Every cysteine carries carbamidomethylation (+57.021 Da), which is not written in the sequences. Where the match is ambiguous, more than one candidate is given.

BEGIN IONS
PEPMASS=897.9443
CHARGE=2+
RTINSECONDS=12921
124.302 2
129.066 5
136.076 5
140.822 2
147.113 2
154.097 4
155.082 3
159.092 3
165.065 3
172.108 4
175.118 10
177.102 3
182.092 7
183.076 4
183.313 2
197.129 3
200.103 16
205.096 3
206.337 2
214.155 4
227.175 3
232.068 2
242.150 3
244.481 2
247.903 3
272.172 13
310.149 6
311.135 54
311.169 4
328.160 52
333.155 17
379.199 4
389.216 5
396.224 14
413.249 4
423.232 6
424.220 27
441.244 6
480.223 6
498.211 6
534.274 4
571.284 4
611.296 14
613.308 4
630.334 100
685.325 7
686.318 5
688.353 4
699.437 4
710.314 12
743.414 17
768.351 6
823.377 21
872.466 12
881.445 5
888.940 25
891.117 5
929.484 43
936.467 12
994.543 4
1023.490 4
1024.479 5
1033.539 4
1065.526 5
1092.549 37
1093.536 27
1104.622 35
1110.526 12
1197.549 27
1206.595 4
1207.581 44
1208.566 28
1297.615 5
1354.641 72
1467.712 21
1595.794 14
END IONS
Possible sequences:
1. QAQIFDYGEIPNFPR, probability 0.99
Modifications: none; Formula: C83H119N21O24; Calculated monoisotopic mass: 1793.8737 Da; Mass error: +0.2 ppm; Share of listed intensity explained: 65%; Bond coverage: 11 of 14; From protein: Purine nucleoside phosphorylase (PNP, P00491); Location: 44-58; Taxon: Homo sapiens
Annotated peaks: y1+ at 175.118 | y2+ at 272.172 | y5+ at 630.334 | y6+ at 743.414 | y7+ at 872.466 | y8+ at 929.484 | y9+ at 1092.549 | y10+ at 1207.581 | y11+ at 1354.641 | y12+ at 1467.712 | y13+ at 1595.794 | b2+ at 200.103 | b3+ at 328.160 | b4+ at 441.244 | y5-NH3+ at 613.308 | b2-H2O+ at 182.092 | b2-NH3+ at 183.076 | b3-H2O+ at 310.149 | b3-NH3+ at 311.135 | b4-H2O+ at 423.232 | b4-NH3+ at 424.220 | b5-NH3+ at 571.284 | b6-H2O+ at 685.325 | b6-NH3+ at 686.318 | a2+ at 172.108 | a4+ at 413.249 | parent-H2O++ at 888.940 | int. QI-CO at 214.155 | int. QI at 242.150 | int. QIF at 389.216 | imm Y at 136.076

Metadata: Species: Homo sapiens. Sample conditions: material: peripheral blood mononuclear cell nuclear extract; treatment: none (nuclear proteome); extract: nuclear extract, FASP digest; method: label-free, SAX fractionation; fraction: SAX pH 6. Fragmentation type: HCD.